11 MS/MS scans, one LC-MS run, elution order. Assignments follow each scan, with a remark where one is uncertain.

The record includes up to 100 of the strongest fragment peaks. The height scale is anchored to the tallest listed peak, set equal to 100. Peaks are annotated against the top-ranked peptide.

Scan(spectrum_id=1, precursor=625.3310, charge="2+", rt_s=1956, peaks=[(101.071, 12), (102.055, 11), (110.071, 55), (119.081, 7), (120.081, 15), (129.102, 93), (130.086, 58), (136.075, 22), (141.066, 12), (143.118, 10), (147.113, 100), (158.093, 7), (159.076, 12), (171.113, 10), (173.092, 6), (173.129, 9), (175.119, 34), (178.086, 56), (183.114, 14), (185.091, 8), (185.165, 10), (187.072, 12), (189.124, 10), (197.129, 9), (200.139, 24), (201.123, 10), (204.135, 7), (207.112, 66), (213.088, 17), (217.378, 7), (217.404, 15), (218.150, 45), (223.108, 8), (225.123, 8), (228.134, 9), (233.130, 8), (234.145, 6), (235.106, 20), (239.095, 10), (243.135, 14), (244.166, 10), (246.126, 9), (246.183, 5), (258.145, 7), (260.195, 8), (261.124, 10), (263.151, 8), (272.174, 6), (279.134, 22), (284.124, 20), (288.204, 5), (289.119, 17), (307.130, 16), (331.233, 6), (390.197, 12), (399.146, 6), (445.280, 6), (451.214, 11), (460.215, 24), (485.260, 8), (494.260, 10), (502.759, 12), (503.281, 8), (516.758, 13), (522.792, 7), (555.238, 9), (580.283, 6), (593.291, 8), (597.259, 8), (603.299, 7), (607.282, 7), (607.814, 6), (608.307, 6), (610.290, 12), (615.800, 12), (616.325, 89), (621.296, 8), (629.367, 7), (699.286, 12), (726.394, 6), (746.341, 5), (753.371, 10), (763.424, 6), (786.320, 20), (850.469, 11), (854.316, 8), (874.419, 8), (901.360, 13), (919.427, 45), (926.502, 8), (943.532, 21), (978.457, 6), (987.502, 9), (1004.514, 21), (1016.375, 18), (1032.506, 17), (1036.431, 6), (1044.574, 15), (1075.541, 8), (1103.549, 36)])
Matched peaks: 147.113 -> y1 +K; 218.150 -> y2 +A; 331.233 -> y3 +L; 445.280 -> y4 +N; 629.367 -> y6 +PS; 943.532 -> y9 +GTR; 1044.574 -> y10 +T; 522.792 -> y10++; 307.130 -> b2 +[+42.0106]-YT; 621.296 -> b5 +GTR; 919.427 -> b8 +PSN; 460.215 -> b8++; 1032.506 -> b9 +L; 516.758 -> b9++; 1103.549 -> b10 +A; 129.102 -> y1-H2O; 130.086 -> y1-NH3; 200.139 -> y2-H2O; 201.123 -> y2-NH3; 258.145 -> y5-NH3++; 926.502 -> y9-NH3; 289.119 -> b2-H2O; 603.299 -> b5-H2O; 451.214 -> b8-H2O++; 178.086 -> a1; 279.134 -> a2; 1004.514 -> a9; 616.325 -> p-H2O++; 141.066 -> int TG-H2O; 159.076 -> int TG; 185.091 -> int PS; 228.134 -> int NL; 136.075 -> immonium Y
Leading candidate: [+42.0106]-YTGTRPSNLAK
Confidence: 90%
Other possibilities: none

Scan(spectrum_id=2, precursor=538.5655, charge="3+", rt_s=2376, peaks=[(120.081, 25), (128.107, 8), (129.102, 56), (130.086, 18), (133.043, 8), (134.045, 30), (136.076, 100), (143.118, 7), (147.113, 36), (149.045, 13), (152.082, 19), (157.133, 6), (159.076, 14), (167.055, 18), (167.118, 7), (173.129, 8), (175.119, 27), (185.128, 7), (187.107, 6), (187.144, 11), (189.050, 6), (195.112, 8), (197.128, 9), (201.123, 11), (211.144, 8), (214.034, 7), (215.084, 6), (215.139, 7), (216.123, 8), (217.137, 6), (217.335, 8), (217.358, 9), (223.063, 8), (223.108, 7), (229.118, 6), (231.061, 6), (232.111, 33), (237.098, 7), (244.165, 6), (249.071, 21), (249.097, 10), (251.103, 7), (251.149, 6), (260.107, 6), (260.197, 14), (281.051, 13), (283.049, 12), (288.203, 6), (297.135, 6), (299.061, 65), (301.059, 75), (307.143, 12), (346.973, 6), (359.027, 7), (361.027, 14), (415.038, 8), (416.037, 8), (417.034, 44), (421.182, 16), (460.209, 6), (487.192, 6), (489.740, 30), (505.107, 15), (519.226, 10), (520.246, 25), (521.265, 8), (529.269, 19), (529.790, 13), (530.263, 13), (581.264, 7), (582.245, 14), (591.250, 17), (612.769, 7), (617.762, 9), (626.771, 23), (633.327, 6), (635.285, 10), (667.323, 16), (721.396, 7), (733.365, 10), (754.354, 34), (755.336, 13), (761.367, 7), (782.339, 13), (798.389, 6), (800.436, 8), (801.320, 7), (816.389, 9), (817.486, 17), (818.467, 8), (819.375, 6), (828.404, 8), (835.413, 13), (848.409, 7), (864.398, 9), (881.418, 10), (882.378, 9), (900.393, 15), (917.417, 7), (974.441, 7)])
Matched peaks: 134.045 -> y1 +D; 249.071 -> y2 +D; 237.098 -> b2 +[+42.0106]-HG; 487.192 -> b4 +SY; 801.320 -> b7 +ENA; 900.393 -> b8 +V; 519.226 -> b9++ +H; 591.250 -> b11++ +SG; 626.771 -> b12++ +A; 231.061 -> y2-H2O; 882.378 -> b8-H2O; 582.245 -> b11-H2O++; 617.762 -> b12-H2O++; 152.082 -> a1; 136.076 -> immonium Y
Leading candidate: [+42.0106]-HGSYENAVHSGALDD
Confidence: 80%
Other possibilities: none

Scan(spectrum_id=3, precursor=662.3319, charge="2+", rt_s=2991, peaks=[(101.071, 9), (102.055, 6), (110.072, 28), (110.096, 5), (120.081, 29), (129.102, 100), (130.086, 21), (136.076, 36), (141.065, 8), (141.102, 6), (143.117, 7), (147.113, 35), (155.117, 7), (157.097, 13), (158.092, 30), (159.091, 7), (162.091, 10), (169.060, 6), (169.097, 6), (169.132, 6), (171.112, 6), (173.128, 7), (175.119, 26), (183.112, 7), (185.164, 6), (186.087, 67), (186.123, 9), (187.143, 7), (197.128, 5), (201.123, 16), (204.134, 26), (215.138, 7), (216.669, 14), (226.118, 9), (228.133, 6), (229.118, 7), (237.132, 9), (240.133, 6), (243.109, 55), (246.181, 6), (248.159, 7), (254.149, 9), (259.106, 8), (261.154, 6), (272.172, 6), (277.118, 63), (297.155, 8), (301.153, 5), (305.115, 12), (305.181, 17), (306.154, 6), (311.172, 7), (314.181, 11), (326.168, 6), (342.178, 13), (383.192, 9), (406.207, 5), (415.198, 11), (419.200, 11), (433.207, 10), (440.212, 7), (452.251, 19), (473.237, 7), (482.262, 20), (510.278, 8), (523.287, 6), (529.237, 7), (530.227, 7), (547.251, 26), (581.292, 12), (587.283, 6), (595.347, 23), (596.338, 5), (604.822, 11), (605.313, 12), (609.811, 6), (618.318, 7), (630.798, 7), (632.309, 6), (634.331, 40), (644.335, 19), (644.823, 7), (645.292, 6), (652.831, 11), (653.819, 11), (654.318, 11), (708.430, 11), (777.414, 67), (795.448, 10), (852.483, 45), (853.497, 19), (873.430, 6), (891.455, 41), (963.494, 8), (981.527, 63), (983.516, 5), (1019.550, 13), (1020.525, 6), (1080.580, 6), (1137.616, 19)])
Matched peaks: 147.113 -> y1 +K; 204.134 -> y2 +G; 305.181 -> y3 +T; 452.251 -> y4 +F; 581.292 -> y5 +E; 777.414 -> y7 +PV; 891.455 -> y8 +N; 1019.550 -> y9 +K; 510.278 -> y9++; 305.115 -> b2 +[+26.0157]-DY; 433.207 -> b3 +K; 547.251 -> b4 +N; 129.102 -> y1-H2O; 130.086 -> y1-NH3; 186.123 -> y2-H2O; 415.198 -> b3-H2O; 529.237 -> b4-H2O; 530.227 -> b4-NH3; 277.118 -> a2; 653.819 -> p-NH3++; 311.172 -> int NPV; 326.168 -> int PVE; 406.207 -> int YKN; 440.212 -> int NPVE; 473.237 -> int PVEF; 102.055 -> immonium E; 120.081 -> immonium F; 136.076 -> immonium Y; 654.318 -> p-NH3++ 13C
Leading candidate: [+26.0157]-DYKNPVEFTGK
Confidence: 65%
Other possibilities: none

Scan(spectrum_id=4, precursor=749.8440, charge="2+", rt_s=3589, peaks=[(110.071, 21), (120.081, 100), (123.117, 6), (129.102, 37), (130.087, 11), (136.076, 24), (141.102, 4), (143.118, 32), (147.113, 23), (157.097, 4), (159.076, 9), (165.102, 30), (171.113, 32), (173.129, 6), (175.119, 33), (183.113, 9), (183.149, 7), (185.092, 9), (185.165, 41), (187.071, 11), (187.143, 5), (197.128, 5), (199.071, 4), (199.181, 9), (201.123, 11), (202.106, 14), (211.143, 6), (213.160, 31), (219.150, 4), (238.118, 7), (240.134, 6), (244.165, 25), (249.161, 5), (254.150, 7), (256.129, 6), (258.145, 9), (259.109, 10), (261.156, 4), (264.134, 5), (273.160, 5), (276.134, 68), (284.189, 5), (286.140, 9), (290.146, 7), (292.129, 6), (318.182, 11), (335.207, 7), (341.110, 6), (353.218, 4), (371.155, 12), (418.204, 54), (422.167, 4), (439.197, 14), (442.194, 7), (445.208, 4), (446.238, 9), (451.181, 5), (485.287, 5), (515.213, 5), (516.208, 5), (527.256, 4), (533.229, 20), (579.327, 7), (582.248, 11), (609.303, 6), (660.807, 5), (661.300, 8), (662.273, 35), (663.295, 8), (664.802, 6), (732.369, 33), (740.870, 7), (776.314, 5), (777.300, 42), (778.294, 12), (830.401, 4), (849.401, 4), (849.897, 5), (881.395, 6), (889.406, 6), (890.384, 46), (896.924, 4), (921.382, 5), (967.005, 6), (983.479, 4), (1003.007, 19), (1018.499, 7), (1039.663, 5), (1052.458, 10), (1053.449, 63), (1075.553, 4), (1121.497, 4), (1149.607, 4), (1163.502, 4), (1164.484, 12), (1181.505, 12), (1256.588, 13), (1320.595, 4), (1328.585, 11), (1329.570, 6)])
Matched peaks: 175.119 -> y1 +R; 290.146 -> y2 +D; 418.204 -> y3 +Q; 533.229 -> y4 +N[+0.9840]; 662.273 -> y5 +E; 777.300 -> y6 +D; 890.384 -> y7 +I; 1053.449 -> y8 +Y; 1181.505 -> y9 +Q; 1328.585 -> y10 +F; 171.113 -> b2 +AV; 318.182 -> b3 +F; 446.238 -> b4 +Q; 609.303 -> b5 +Y; 516.208 -> y4-NH3; 1163.502 -> y9-H2O; 1164.484 -> y9-NH3; 582.248 -> y9-H2O++; 143.118 -> a2; 264.134 -> int QY-CO; 276.134 -> int FQ; 292.129 -> int QY; 439.197 -> int FQY; 120.081 -> immonium F; 136.076 -> immonium Y
Leading candidate: AVFQYIDEN[+0.9840]QDR
Confidence: 98%
Other possibilities: none

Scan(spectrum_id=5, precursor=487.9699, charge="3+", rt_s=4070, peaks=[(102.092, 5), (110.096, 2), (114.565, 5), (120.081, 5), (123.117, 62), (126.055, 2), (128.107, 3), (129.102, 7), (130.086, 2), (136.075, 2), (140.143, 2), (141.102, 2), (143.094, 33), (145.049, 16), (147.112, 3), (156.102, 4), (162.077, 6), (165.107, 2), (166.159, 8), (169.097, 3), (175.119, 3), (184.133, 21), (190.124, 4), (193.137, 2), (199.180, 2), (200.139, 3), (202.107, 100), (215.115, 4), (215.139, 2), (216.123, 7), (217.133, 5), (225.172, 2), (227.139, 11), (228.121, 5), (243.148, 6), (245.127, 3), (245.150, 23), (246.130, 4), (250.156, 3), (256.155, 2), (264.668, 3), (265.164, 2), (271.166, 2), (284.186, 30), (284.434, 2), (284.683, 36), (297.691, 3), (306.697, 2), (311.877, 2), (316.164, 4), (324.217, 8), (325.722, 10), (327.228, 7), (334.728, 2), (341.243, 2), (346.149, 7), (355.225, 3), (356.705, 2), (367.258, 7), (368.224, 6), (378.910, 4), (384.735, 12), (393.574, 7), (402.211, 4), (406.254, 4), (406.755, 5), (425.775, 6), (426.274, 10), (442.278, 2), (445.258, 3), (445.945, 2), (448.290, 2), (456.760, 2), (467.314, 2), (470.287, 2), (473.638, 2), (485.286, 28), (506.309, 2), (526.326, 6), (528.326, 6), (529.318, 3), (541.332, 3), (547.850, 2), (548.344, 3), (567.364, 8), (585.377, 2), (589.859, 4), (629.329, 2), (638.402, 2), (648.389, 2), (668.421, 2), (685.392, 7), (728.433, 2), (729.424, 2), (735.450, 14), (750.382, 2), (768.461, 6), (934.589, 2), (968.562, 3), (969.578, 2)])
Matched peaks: 175.119 -> y1 +R; 442.278 -> y4 +GPL; 638.402 -> y6 +PV; 735.450 -> y7 +P; 368.224 -> y7++; 934.589 -> y9 +AK; 541.332 -> y10++ +F; 589.859 -> y11++ +P; 393.574 -> y11+++; 528.326 -> b5; 355.225 -> b7-H2O++; 120.081 -> immonium F
Leading candidate: LGIPFAKPPVGPLR
Confidence: 65%
Other possibilities: none

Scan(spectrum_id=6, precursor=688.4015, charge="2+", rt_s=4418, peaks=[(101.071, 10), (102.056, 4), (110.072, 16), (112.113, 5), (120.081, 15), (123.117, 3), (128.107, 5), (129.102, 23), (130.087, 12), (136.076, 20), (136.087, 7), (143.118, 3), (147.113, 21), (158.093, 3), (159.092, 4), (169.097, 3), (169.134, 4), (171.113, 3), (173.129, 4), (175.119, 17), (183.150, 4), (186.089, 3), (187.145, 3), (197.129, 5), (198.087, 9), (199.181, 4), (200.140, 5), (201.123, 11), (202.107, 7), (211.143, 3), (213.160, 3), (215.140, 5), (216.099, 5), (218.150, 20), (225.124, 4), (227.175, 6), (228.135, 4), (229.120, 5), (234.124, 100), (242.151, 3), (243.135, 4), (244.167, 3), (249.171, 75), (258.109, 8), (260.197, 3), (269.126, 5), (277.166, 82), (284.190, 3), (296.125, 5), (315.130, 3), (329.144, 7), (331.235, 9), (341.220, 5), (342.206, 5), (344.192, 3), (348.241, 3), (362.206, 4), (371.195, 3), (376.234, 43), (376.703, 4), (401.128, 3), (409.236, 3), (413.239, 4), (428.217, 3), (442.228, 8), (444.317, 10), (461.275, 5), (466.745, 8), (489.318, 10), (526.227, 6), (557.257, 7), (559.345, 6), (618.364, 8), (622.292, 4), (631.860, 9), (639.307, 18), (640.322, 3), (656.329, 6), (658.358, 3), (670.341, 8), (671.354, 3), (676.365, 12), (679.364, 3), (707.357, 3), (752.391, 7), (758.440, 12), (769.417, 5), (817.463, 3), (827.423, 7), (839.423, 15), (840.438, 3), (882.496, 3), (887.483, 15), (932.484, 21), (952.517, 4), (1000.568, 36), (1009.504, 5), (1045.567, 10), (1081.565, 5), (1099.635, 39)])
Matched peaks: 147.113 -> y1 +K; 218.150 -> y2 +A; 331.235 -> y3 +I; 444.317 -> y4 +L; 559.345 -> y5 +D; 758.440 -> y7 +AQ; 887.483 -> y8 +E; 1000.568 -> y9 +L; 1099.635 -> y10 +V; 277.166 -> b2 +[+26.0157]-IH; 376.234 -> b3 +V; 489.318 -> b4 +L; 618.364 -> b5 +E; 817.463 -> b7 +AQ; 409.236 -> b7++; 932.484 -> b8 +D; 466.745 -> b8++; 1045.567 -> b9 +L; 129.102 -> y1-H2O; 130.087 -> y1-NH3; 200.140 -> y2-H2O; 201.123 -> y2-NH3; 112.113 -> a1; 249.171 -> a2; 348.241 -> a3; 199.181 -> int LI-CO; 213.160 -> int VL; 215.140 -> int LE-CO; 225.124 -> int LE-H2O; 227.175 -> int LI; 229.120 -> int DL; 243.135 -> int LE; 315.130 -> int AQD; 329.144 -> int EAQ; 413.239 -> int VLEA; 428.217 -> int AQDL; 442.228 -> int LEAQ; 101.071 -> immonium Q; 102.056 -> immonium E; 110.072 -> immonium H
Leading candidate: [+26.0157]-IHVLEAQDLIAK
Confidence: 75%
Other possibilities: none

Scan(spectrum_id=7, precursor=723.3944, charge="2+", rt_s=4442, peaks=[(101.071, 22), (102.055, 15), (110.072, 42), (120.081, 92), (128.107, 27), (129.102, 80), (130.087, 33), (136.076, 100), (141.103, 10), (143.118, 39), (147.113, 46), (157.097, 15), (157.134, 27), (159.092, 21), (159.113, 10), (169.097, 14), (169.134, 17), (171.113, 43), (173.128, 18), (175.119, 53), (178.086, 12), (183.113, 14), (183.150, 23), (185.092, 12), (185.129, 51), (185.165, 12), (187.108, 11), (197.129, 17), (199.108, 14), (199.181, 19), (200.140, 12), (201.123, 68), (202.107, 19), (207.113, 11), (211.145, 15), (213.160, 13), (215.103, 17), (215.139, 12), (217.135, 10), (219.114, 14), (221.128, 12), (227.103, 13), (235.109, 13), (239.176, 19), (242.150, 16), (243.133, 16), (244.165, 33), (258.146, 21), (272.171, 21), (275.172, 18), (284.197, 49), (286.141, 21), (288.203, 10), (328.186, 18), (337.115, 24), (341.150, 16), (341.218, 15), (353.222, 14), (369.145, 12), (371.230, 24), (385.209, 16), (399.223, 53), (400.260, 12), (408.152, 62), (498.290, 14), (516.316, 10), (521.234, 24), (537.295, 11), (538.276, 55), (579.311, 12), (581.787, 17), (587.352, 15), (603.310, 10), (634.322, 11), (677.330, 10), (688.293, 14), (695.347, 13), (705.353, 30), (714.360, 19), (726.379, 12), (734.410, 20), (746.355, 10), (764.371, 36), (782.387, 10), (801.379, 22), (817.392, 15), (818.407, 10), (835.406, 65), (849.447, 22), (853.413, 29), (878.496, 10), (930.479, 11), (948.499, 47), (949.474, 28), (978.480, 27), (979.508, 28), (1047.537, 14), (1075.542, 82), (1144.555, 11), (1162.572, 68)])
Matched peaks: -
Leading candidate: no confident match

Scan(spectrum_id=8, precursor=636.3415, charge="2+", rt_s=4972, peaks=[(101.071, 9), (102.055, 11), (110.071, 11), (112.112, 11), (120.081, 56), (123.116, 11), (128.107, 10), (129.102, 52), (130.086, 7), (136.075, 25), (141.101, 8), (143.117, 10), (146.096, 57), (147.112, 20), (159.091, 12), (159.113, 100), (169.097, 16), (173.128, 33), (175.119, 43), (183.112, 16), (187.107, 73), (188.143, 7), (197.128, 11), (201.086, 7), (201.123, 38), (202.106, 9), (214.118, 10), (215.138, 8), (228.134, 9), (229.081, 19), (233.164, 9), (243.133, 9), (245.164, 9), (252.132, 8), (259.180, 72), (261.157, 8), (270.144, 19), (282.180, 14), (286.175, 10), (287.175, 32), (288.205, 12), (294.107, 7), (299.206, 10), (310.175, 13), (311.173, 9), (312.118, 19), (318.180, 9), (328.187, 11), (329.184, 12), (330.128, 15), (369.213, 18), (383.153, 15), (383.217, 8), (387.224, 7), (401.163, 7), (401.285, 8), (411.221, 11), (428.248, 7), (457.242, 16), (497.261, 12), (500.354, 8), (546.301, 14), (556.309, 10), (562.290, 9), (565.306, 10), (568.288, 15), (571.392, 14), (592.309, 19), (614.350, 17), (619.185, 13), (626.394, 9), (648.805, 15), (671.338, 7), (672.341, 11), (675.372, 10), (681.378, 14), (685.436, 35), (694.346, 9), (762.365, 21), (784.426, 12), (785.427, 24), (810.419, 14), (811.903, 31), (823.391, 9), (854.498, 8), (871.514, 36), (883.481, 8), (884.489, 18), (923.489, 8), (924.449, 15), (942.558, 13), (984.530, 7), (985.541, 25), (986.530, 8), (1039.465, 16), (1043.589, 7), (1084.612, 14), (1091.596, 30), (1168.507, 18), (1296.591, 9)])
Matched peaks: 175.119 -> y1 +R; 288.205 -> y2 +L; 401.285 -> y3 +L; 500.354 -> y4 +V; 571.392 -> y5 +A; 685.436 -> y6 +N; 871.514 -> y7 +W; 942.558 -> y8 +A; 1043.589 -> y9 +T; 229.081 -> b2 +[+42.0106]-AD; 330.128 -> b3 +T; 401.163 -> b4 +A; 854.498 -> y7-NH3; 312.118 -> b3-H2O; 383.153 -> b4-H2O; 201.086 -> a2; 159.091 -> immonium W
Leading candidate: [+42.0106]-ADTAWNAVLLR
Confidence: 85%
Other possibilities: none

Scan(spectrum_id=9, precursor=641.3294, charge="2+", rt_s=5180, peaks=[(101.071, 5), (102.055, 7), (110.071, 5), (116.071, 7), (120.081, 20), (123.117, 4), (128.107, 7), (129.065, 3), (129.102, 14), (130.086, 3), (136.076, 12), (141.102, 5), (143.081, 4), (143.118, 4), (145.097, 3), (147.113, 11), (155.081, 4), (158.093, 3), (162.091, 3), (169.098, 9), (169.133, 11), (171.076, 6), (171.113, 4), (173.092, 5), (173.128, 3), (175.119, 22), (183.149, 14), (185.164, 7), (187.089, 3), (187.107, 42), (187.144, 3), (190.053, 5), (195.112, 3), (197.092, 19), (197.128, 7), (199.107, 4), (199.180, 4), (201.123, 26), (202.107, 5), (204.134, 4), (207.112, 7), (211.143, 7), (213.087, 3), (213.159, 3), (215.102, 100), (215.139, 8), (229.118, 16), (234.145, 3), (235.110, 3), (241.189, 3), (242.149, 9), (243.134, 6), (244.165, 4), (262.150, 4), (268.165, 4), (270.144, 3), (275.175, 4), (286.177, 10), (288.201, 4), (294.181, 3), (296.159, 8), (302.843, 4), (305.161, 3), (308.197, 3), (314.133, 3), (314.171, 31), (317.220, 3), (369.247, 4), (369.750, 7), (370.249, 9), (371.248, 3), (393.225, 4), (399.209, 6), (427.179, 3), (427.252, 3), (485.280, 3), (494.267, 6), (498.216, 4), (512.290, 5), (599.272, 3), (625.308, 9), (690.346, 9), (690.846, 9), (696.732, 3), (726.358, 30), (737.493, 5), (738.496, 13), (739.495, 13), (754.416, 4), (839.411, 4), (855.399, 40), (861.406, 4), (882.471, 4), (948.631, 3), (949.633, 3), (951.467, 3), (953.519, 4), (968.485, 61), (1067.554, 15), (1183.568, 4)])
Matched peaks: 175.119 -> y1 +R; 393.225 -> y3 +AF; 494.267 -> y4 +T; 625.308 -> y5 +M; 726.358 -> y6 +T; 855.399 -> y7 +E; 968.485 -> y8 +L; 1067.554 -> y9 +V; 215.102 -> b2 +[+42.0106]-TA; 314.171 -> b3 +V; 427.252 -> b4 +L; 158.093 -> y1-NH3; 305.161 -> y2-NH3; 951.467 -> y8-NH3; 197.092 -> b2-H2O; 296.159 -> b3-H2O; 116.071 -> a1; 187.107 -> a2; 286.177 -> a3; 143.118 -> int AV-CO; 145.097 -> int TA-CO; 155.081 -> int TA-H2O; 171.113 -> int AV; 173.092 -> int TA; 185.164 -> int VL-CO; 213.159 -> int VL; 215.139 -> int LE-CO; 243.134 -> int LE; 102.055 -> immonium E; 120.081 -> immonium F
Leading candidate: [+42.0106]-TAVLETMTAFR
Confidence: 75%
Other possibilities: none

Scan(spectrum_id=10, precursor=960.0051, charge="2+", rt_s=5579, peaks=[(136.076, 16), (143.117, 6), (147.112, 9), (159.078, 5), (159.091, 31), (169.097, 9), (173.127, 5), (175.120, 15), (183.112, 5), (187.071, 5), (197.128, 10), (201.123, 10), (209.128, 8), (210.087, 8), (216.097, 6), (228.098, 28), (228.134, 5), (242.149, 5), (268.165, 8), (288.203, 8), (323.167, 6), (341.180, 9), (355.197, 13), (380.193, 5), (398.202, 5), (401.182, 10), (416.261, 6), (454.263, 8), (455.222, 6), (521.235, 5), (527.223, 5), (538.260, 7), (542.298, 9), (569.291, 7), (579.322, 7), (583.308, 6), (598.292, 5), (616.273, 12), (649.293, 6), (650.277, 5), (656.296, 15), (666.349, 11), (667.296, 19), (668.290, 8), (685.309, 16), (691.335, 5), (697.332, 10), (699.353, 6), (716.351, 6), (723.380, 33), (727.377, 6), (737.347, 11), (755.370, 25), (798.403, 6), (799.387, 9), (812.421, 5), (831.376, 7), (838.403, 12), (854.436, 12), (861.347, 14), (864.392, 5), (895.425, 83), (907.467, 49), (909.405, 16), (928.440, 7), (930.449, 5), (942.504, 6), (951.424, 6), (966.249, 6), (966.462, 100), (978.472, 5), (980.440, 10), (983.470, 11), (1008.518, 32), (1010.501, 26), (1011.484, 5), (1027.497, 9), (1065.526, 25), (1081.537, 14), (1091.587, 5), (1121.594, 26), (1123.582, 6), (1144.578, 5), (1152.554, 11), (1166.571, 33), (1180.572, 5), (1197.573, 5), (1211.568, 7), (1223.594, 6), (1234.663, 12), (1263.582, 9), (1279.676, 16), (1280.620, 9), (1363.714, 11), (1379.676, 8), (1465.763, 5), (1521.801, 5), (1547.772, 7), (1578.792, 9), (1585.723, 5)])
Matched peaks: 147.112 -> y1 +K; 697.332 -> y5; 907.467 -> y7 +PL; 1008.518 -> y8 +T; 1121.594 -> y9 +L; 1234.663 -> y10 +I; 1363.714 -> y11 +E; 1521.801 -> y13 +GT; 1578.792 -> y14 +G; 228.098 -> b2 +[+42.0106]-AN; 341.180 -> b3 +L; 398.202 -> b4 +G; 455.222 -> b5 +G; 685.309 -> b7 +TE; 798.403 -> b8 +I; 210.087 -> b2-H2O; 323.167 -> b3-H2O; 380.193 -> b4-H2O; 538.260 -> b6-H2O; 667.296 -> b7-H2O; 668.290 -> b7-NH3; 1091.587 -> b11-H2O; 216.097 -> int GGT; 228.134 -> int LGG; 136.076 -> immonium Y
Leading candidate: [+42.0106]-ANLGGTEILTPLC[+57.0215]NIYK
Confidence: 80%
Other possibilities: none

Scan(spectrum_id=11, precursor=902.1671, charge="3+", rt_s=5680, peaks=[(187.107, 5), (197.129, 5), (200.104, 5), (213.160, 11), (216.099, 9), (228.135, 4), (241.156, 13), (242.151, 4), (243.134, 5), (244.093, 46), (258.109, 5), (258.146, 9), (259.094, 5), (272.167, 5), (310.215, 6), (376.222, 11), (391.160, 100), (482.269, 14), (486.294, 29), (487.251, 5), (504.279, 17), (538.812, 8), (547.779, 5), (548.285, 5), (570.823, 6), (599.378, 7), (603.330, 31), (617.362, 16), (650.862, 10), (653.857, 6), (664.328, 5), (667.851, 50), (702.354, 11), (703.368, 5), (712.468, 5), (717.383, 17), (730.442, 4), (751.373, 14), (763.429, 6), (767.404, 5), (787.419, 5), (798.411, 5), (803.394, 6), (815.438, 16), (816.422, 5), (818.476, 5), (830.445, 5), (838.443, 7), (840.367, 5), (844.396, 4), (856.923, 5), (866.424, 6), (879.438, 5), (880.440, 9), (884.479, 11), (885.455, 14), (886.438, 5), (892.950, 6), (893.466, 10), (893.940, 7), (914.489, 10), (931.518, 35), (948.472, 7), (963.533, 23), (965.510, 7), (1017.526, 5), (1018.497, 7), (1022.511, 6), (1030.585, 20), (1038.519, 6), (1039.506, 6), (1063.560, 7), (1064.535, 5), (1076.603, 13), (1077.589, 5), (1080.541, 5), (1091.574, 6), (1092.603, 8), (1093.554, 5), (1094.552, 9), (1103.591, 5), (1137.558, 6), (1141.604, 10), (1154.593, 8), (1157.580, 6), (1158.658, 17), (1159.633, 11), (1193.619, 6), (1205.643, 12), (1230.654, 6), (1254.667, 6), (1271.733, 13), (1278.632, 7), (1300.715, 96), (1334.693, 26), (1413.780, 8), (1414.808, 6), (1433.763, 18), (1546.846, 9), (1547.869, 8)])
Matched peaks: -
Leading candidate: no reliable match

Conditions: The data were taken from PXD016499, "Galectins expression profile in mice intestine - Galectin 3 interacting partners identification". The sample is from Mus musculus. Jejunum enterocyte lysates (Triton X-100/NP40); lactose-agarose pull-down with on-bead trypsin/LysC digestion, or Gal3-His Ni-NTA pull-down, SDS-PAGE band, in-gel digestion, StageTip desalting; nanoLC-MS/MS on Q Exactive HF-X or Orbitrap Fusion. Sample details: strain: C57BL/6; material: jejunum enterocytes. The sample was digested using trypsin. The technique used to fragment the peptides was HCD.